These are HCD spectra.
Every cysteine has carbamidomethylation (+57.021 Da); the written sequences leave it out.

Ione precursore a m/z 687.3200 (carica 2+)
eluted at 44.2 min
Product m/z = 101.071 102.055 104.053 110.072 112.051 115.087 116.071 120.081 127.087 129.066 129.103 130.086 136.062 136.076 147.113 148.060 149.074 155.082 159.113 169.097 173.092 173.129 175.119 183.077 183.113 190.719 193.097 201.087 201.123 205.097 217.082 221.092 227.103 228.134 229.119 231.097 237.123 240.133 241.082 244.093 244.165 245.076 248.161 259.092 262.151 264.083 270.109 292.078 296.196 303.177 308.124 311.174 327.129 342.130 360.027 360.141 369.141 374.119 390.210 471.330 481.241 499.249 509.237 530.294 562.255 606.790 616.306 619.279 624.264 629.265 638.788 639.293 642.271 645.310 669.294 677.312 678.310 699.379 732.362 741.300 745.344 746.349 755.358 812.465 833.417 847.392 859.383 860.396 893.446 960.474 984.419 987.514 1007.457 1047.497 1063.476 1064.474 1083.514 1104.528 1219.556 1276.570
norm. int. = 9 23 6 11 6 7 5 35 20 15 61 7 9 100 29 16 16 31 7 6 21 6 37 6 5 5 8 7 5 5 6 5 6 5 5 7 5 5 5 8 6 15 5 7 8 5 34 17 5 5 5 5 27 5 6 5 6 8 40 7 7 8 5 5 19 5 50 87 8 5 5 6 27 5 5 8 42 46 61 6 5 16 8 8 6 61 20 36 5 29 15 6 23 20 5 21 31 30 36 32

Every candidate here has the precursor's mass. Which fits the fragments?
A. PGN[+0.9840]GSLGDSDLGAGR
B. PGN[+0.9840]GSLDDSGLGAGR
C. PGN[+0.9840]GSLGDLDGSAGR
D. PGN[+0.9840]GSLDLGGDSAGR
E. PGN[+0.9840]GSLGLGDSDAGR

D. b and y ion matches: 12 for A, 14 for B, 15 for C, 19 for D and 12 for E.

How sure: secure
What each peak is: 101.071 is AG-28 internal; 127.087 is a2; 129.066 is AG internal; 155.082 is b2; 173.129 is SL-28 internal; 175.119 is y1; 183.113 is SL-18 internal; 201.123 is SL internal; 228.134 is LGG internal; 229.119 is LD internal; 270.109 is b3; 303.177 is y3; 327.129 is b4; 390.210 is y4; 509.237 is b6-18; 562.255 is y6; 619.279 is y7; 624.264 is b7-18; 638.788 is y14(2+); 639.293 is y14(2+) 13C; 642.271 is b7; 678.310 is prec-18(2+); 732.362 is y8; 755.358 is b8; 847.392 is y9; 960.474 is y10; 984.419 is b11; 1047.497 is y11; 1104.528 is y12; 1219.556 is y13; 1276.570 is y14